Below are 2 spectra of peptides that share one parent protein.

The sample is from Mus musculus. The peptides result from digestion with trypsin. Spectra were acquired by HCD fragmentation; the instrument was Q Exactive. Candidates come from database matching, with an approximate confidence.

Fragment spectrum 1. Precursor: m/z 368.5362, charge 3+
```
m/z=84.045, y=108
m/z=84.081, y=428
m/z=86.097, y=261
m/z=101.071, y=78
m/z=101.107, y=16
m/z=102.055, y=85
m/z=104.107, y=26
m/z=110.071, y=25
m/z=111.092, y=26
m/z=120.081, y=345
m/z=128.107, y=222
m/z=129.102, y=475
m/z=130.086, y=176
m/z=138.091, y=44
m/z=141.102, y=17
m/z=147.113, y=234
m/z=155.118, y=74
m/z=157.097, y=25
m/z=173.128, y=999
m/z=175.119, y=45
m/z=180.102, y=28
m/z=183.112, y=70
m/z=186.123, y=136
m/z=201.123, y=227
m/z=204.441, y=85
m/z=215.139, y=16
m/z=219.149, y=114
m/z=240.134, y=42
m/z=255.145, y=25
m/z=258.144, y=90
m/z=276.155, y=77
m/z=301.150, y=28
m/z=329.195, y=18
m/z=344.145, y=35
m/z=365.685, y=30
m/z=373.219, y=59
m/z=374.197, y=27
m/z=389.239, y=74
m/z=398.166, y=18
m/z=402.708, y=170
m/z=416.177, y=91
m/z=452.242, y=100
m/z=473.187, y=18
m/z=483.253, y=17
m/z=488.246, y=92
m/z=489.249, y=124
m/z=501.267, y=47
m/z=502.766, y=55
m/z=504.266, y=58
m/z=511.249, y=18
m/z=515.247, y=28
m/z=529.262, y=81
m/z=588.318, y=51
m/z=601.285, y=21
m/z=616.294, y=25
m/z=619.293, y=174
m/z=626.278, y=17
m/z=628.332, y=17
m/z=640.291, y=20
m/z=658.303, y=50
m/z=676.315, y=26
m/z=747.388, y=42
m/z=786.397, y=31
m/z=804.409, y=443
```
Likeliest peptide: VTVGKDDIQ[+0.9840]K
Reliability: 0.99
Next best: -
Fragment annotation: {"a(2)": 173.128, "y(1)-18": 129.102, "y(7)": 804.409, "imm K-17": 84.081, "imm L/I": 86.097, "y(1)": 147.113, "b(2)": 201.123, "y(1)-17": 130.086, "y(5)": 619.293, "y(7)^2": 402.708, "int(GK)": 186.123, "y(8)^2": 452.242, "int(GKDD)": 416.177, "y(2)-18": 258.144, "y(2)": 276.155, "y(3)": 389.239, "b(2)-18": 183.112, "y(4)": 504.266, "y(9)^2": 502.766, "y(6)": 747.388, "int(DDI)": 344.145, "y(7)-18": 786.397, "y(6)-17^2": 365.685, "int(GKD)": 301.150, "y(6)^2": 374.197, "int(VG)": 157.097, "y(5)-18": 601.285, "int(DDIQ[+0.9840])": 473.187, "imm K": 101.107}

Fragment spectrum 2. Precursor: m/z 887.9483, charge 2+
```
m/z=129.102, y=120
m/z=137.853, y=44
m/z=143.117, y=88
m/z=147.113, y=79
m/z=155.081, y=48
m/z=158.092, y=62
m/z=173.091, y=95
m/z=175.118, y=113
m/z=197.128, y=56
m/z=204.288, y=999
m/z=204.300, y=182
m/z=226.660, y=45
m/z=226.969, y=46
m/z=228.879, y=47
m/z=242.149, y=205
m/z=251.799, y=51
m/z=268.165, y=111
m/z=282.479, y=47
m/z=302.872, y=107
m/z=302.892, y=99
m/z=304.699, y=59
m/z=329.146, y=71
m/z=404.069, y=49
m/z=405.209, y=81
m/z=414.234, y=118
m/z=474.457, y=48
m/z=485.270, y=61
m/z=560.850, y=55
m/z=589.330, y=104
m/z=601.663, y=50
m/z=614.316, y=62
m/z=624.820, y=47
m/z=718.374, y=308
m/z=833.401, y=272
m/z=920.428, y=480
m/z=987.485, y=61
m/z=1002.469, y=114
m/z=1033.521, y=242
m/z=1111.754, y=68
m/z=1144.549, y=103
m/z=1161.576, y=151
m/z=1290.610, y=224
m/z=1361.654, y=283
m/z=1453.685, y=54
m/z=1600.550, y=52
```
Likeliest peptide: ATLQAEQLSN[+0.9840]ELATER
Reliability: 0.99
Next best: -
Fragment annotation: {"y(8)": 920.428, "y(6)": 718.374, "y(12)": 1361.654, "y(7)": 833.401, "y(9)": 1033.521, "y(11)": 1290.610, "int(LQ)": 242.149, "y(10)": 1161.576, "b(4)": 414.234, "y(1)": 175.118, "b(3)-18": 268.165, "y(5)": 589.330, "y(10)-17": 1144.549, "b(2)": 173.091, "y(3)": 405.209, "int(QAE)": 329.146, "b(6)": 614.316, "y(1)-17": 158.092, "b(5)": 485.270, "b(2)-18": 155.081}

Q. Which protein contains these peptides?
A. Myosin-11 (Myh11, O08638).